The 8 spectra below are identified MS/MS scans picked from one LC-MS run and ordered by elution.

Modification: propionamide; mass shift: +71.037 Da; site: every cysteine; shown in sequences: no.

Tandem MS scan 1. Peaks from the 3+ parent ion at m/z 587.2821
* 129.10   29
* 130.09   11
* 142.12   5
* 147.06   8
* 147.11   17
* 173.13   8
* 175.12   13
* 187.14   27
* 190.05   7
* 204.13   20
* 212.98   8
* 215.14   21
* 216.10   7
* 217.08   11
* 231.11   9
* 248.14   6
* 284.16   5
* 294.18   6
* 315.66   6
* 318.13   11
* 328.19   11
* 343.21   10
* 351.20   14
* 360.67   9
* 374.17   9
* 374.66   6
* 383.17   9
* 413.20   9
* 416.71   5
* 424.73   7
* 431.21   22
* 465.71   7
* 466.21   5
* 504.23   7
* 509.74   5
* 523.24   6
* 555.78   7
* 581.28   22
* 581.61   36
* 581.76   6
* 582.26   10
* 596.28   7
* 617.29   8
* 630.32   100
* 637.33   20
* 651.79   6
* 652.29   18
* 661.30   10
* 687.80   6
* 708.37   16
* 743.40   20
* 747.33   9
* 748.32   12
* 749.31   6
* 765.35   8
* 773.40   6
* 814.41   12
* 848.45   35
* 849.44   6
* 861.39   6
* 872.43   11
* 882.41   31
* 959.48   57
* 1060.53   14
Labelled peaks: {"581.61": "prec-NH3+++", "882.41": "y9+", "129.10": "y1-H2O+", "581.28": "prec-H2O+++", "204.13": "y2+", "637.33": "y7+", "147.11": "y1+", "708.37": "y8+", "351.20": "y3+", "748.32": "b6-NH3+", "130.09": "y1-NH3+", "582.26": "b10-NH3++", "661.30": "b12-NH3++", "374.17": "b6-H2O++", "383.17": "b6++", "747.33": "b6-H2O+", "765.35": "b6+", "216.10": "GAS internal", "581.76": "b10-H2O++", "248.14": "a2+", "374.66": "b6-NH3++"}
Peptide: QFNHTHICAGASAFGK
Conf.: highly likely, 90%
Theoretical neutral mass: 1758.8260 Da; Precursor error: -0.9 ppm; Share of listed intensity explained: 35%; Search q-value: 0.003; Protein match: Electron transfer flavoprotein subunit alpha, mitochondrial (ETFA, Q2KJE4); Species: Bos taurus; Stretches of unproven order: Q1-H6, G10-A13

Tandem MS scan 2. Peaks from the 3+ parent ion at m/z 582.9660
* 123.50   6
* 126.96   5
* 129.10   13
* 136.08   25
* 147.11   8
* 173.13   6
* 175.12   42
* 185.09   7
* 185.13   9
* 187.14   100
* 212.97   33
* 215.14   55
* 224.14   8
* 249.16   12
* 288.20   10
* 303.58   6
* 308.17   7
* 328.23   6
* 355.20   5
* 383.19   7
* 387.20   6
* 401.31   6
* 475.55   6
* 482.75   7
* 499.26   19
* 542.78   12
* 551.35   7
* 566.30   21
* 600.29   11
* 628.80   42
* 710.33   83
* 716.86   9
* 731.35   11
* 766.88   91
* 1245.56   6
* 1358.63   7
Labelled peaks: {"187.14": "a2+", "766.88": "y14++", "710.33": "y13++", "215.14": "b2+", "175.12": "y1+", "628.80": "y12++", "136.08": "Imm-Y", "499.26": "y9++", "600.29": "y11++", "185.09": "PS internal", "387.20": "y3+", "328.23": "b3+"}
Peptide: TIIYGSDNRPSGVPDR
Conf.: highly likely, 90%
Theoretical neutral mass: 1745.8697 Da; Precursor error: +3.7 ppm; Share of listed intensity explained: 68%; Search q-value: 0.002; Protein match: Ig lamda chain variable region (A0A6B9SE47); Species: Bos taurus; Stretches of unproven order: T1-I2, S6-D7, N8-V13, P14-D15

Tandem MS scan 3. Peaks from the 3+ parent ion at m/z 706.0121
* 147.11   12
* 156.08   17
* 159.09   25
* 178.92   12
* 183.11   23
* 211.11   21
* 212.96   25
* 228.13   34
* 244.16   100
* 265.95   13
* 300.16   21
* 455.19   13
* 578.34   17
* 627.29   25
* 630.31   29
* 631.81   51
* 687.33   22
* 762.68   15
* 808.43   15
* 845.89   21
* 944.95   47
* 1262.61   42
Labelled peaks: {"631.81": "y11++", "944.95": "y16++", "1262.61": "y11+", "228.13": "b2+", "627.29": "PTWNQ internal", "159.09": "Imm-W", "687.33": "y12-NH3++", "845.89": "y14++", "211.11": "b2-NH3+", "578.34": "y5+", "808.43": "y7+"}
Peptide: LNPTWNQPNQDTEAGFKR
Conf.: highly likely, 90%
Theoretical neutral mass: 2115.0134 Da; Precursor error: +0.5 ppm; Share of listed intensity explained: 54%; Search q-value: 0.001; Stretches of unproven order: L1-N2, P3-T4, W5-Q7, P8-D11, T12-E13, A14-R18

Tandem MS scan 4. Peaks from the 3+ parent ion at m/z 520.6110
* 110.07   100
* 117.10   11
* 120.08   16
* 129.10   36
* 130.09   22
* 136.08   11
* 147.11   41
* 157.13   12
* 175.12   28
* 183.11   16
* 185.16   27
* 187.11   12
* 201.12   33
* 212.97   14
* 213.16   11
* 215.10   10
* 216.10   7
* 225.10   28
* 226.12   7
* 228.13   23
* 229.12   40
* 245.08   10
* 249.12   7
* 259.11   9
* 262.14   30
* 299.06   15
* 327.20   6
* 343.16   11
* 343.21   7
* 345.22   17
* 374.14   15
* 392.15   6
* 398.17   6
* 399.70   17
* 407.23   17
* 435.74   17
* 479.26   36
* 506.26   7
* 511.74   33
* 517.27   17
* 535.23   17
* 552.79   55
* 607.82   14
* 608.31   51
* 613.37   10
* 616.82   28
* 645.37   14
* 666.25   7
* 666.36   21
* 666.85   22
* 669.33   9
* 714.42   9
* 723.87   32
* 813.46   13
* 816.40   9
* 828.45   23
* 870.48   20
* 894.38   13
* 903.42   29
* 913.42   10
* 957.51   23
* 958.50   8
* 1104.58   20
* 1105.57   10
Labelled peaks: {"552.79": "y11++", "229.12": "b2+", "479.26": "y10++", "201.12": "a2+", "723.87": "y14++", "175.12": "y1+", "616.82": "y12++", "228.13": "VQ internal", "957.51": "y10+", "666.85": "y13++ isotope", "666.36": "y13++", "1104.58": "y11+", "870.48": "y9+", "345.22": "y3+", "407.23": "y8++", "517.27": "y5+", "435.74": "y9++", "120.08": "Imm-F", "645.37": "y6+", "607.82": "y12-H2O++", "813.46": "y8+", "187.11": "DV-CO internal", "343.16": "DVQ internal", "215.10": "DV internal", "226.12": "GPA internal"}
Peptide: LDVQFSGPAKGDAVR
Conf.: almost certain, 99%
Theoretical neutral mass: 1558.8104 Da; Precursor error: +0.5 ppm; Share of listed intensity explained: 43%; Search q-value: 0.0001; Stretches of unproven order: P8-A9, G11-D12, A13-V14

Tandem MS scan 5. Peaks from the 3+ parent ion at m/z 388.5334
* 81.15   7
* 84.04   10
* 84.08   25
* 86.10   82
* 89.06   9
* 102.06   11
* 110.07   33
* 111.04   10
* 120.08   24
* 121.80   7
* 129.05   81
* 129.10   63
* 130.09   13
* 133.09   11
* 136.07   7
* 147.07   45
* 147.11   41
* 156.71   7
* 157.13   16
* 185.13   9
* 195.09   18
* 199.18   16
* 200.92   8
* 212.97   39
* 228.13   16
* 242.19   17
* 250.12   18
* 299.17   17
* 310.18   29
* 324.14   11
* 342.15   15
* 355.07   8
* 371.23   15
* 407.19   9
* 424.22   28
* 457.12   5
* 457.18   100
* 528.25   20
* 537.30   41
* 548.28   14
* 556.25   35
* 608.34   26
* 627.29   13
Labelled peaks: {"457.18": "b4+", "86.10": "Imm-L/I", "129.10": "y1-H2O+", "147.11": "y1+", "537.30": "y4+", "556.25": "b5+", "110.07": "Imm-H", "310.18": "y2+", "424.22": "y3+", "608.34": "y5+", "84.08": "Imm-K-NH3", "120.08": "Imm-F", "528.25": "a5+", "195.09": "b2+", "299.17": "ALN internal", "157.13": "AL-CO internal", "228.13": "LN internal", "342.15": "b3+", "130.09": "y1-NH3+", "627.29": "b6+", "324.14": "b3-H2O+", "185.13": "AL internal", "407.19": "y3-NH3+", "136.07": "Imm-Y"}
Peptide: HGFDVALNYK
Conf.: almost certain, 99%
Theoretical neutral mass: 1162.5771 Da; Precursor error: +1.1 ppm; Share of listed intensity explained: 67%; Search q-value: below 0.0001; Protein match: Prostaglandin reductase 1 (PTGR1, Q3SZJ4); Species: Bos taurus; Stretches of unproven order: H1-G2

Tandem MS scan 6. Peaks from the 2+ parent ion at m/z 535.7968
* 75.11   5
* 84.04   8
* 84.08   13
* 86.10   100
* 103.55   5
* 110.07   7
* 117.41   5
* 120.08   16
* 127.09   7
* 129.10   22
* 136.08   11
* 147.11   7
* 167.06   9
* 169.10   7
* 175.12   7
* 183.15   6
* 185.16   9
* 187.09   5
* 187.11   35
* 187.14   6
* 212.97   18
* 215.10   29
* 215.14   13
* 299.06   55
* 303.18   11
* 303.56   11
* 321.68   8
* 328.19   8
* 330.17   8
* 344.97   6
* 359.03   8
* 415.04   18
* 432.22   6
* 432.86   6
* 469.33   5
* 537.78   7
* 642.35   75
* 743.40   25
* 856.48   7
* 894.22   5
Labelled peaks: {"86.10": "Imm-L/I", "642.35": "y5+", "187.11": "a2+", "215.10": "b2+", "743.40": "y6+", "215.14": "IT internal", "303.18": "y2+", "321.68": "y5++", "84.04": "Imm-E-H2O", "330.17": "DIT internal", "328.19": "b3+", "175.12": "y1+", "856.48": "y7+", "432.22": "y3+", "187.14": "IT-CO internal"}
Peptide: VDITPLEQR
Conf.: almost certain, 99%
Theoretical neutral mass: 1069.5768 Da; Precursor error: +2.1 ppm; Share of listed intensity explained: 56%; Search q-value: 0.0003; Protein match: Coiled-coil domain containing 90B (CCDC90B, A0AAA9TGQ0); Species: Bos taurus; Stretches of unproven order: V1-D2, P5-L6

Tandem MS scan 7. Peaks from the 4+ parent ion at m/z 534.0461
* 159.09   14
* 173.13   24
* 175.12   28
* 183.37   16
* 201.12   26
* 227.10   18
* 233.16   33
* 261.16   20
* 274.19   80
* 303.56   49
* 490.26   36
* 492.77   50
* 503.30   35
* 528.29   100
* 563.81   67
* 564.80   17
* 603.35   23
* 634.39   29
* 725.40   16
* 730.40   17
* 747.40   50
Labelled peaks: {"528.29": "b10++", "274.19": "y2+", "563.81": "b11++", "492.77": "b9++", "747.40": "y7+", "490.26": "y4+", "233.16": "FL-CO internal", "175.12": "y1+", "201.12": "SL internal", "173.13": "SL-CO internal", "603.35": "y5+", "261.16": "FL internal"}
Peptide: LGHHLQGLQAAFLGSLTDVR
Conf.: highly likely, 90%
Theoretical neutral mass: 2132.1491 Da; Precursor error: +2.9 ppm; Share of listed intensity explained: 72%; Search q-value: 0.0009; Protein match: Vacuolar protein sorting-associated protein 51 homolog (VPS51, A6QQ47); Species: Bos taurus; Stretches of unproven order: L1-Q9, F12-L13, G14-S15, T17-D18

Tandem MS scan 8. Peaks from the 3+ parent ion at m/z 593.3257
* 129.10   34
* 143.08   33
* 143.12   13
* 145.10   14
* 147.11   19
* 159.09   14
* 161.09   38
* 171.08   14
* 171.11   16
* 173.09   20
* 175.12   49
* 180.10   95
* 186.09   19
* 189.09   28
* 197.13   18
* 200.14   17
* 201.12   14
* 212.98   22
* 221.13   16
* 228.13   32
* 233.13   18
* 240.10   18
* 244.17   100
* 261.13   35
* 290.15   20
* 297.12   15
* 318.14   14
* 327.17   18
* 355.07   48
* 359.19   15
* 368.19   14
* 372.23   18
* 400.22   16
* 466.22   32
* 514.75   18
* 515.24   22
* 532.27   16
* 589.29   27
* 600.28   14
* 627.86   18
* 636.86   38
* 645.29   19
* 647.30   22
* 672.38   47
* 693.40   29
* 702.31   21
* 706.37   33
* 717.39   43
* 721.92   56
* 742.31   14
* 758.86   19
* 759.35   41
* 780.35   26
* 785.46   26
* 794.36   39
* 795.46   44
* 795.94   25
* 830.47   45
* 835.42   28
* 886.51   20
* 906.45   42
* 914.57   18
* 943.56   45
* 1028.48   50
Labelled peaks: {"721.92": "y13++", "175.12": "y1+", "943.56": "y8+", "830.47": "y7+", "795.46": "y14++", "717.39": "y6+", "161.09": "a2+", "636.86": "y11++", "693.40": "y12++", "189.09": "b2+", "835.42": "b8+", "589.29": "y5+", "627.86": "y11-H2O++", "359.19": "y6++", "171.08": "b2-H2O+", "318.14": "b3-H2O+"}
Peptide: STFGLETVLIKEEVGR
Conf.: almost certain, 99%
Theoretical neutral mass: 1776.9622 Da; Precursor error: -3.9 ppm; Share of listed intensity explained: 29%; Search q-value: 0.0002; Stretches of unproven order: S1-T2, E6-V8, E12-G15

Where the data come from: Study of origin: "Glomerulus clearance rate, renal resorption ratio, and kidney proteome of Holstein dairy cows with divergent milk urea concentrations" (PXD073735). Organism: Bos taurus. Recorded for this sample: strain: German Holstein; material: kidney cortex and medulla; medium: total mixed ration, 15% crude protein. Cleavage enzyme: trypsin. Spectrometer: Q Exactive HF.